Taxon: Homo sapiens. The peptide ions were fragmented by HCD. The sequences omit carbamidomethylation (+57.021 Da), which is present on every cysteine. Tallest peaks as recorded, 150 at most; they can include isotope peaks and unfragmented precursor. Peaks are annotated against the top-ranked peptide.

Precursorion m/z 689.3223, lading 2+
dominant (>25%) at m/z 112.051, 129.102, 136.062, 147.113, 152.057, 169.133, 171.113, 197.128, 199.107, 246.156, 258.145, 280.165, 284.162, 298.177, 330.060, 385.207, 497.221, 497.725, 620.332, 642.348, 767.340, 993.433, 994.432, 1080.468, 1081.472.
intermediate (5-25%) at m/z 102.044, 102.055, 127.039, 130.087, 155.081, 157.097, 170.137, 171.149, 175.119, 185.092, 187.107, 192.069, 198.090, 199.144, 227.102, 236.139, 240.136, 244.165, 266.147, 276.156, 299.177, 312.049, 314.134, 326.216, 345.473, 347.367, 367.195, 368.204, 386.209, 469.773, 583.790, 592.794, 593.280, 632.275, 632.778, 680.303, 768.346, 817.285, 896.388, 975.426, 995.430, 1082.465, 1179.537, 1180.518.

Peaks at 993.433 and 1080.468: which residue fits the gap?
Delta = 87.035; match: serine (S) (residue mass 87.032).

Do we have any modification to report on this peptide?
The answer is no.

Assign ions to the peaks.
E immonium (102.055) | y1-H2O (129.102) | y1-NH3 (130.087) | y1 (147.113) | int SP-CO (157.097) | int PV-CO (169.133) | int PV-CO iso1 (170.137) | a2 (171.113) | int SP (185.092) | int VS (187.107) | int PV (197.128) | b2 (199.107) | int PE (227.102) | y2-H2O (258.145) | int PVS-H2O (266.147) | y2 (276.156) | b3-H2O (280.165) | int PVS (284.162) | b3 (298.177) | b3 iso1 (299.177) | int SPE (314.134) | b4-H2O (367.195) | b4 (385.207) | b4 iso1 (386.209) | y9++ (497.221) | y9++ iso1 (497.725) | y5 (593.280) | y6 (680.303) | y7 (767.340) | y7 iso1 (768.346) | y8 (896.388) | y9-H2O (975.426) | y9 (993.433) | y9 iso1 (994.432) | y9 iso2 (995.430) | y10 (1080.468) | y10 iso1 (1081.472) | y11 (1179.537)

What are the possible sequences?
TPVSPESSSTEEK
Confidence: high, 99%
Next best: nothing close

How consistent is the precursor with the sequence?
That is an error of -0.5 ppm, since the calculated m/z is 689.3226.

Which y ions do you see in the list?
y1, y2, y5, y6, y7, y8, y9, y10 and y11.